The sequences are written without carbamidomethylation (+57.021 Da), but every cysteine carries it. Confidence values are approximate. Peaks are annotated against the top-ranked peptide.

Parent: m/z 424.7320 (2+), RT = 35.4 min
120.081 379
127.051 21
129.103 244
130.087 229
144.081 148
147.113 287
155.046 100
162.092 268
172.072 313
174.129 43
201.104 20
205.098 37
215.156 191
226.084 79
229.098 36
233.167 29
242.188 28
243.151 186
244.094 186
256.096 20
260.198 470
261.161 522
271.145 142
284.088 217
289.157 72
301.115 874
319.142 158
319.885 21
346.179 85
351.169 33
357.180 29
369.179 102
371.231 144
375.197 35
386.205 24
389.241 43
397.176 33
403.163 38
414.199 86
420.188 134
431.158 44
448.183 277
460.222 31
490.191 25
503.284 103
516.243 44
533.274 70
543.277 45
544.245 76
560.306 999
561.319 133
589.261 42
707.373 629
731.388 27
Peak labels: 120.08 -> imm. F | 129.10 -> y1-H2O | 130.09 -> y1-NH3 | 147.11 -> y1 | 172.07 -> internal-GN | 205.10 -> internal-FG | 226.08 -> internal-NE-H2O | 242.19 -> y2-H2O | 244.09 -> internal-NE | 260.20 -> y2 | 261.16 -> a2 | 271.15 -> b2-H2O | 289.16 -> b2 | 301.12 -> internal-GNE | 319.14 -> internal-FGN | 346.18 -> b3 | 357.18 -> internal-NEI | 371.23 -> y3-H2O | 389.24 -> y3 | 414.20 -> internal-GNEI | 448.18 -> internal-FGNE | 460.22 -> b4 | 503.28 -> y4 | 543.28 -> y5-NH3 | 560.31 -> y5 | 589.26 -> b5 | 707.37 -> y6
Ranked matches:
1. [Acetyl]-VFGNEIK (prob. 0.90)
PTMs: acetylation on the N-terminus
Elemental formula: C39H61N9O12
Monoisotopic mass: 847.4440 Da
Explained intensity: 75%
Backbone bonds with an ion: 6 of 6
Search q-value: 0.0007
Species: Homo sapiens
Neutral mass: 847.449 Da
Residues whose order the peaks leave open: none

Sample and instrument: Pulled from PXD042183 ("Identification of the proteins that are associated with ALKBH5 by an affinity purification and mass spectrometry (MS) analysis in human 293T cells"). The biological material was derived from Homo sapiens. The sample: strain: HEK293T; material: nuclear extract; genotype: overexpression of HA-tagged ALKBH5; treatment: anti-HA affinity purification (bait HA-ALKBH5); medium: DMEM with 10% fetal bovine serum; extract: anti-HA immunoprecipitate, in-gel. For digestion, trypsin was used. These are HCD spectra acquired on Q Exactive.